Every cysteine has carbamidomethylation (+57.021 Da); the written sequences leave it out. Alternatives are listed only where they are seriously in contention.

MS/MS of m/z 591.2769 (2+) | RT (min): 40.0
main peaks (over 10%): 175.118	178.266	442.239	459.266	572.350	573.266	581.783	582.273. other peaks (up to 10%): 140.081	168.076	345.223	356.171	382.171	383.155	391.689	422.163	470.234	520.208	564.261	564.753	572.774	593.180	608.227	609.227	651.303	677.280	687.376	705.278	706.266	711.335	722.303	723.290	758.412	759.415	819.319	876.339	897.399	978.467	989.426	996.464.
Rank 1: QGVDADINGLR with an aluminium ion in place of three protons (+23.958 Da); the site is not settled
Conf.: highly likely, 90%
Interpreted peaks: 168.076 b2-18, 175.118 y1, 345.223 y3, 442.239 y4-17, 459.266 y4, 572.350 y5, 582.273 precursor-18^2+, 593.180 b6-17, 687.376 y6, 705.278 b7-18, 706.266 b7-17, 723.290 b7, 758.412 y7, 819.319 b8-18, 876.339 b9-18, 897.399 y8, 989.426 b10-18, 996.464 y9

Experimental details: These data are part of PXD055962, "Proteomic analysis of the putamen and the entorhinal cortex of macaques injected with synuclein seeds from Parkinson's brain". Recorded for this sample: organism: Papio (baboon). Proteolysis: trypsin. Mass spectrometer: Orbitrap Fusion Lumos. Fragmentation method: HCD.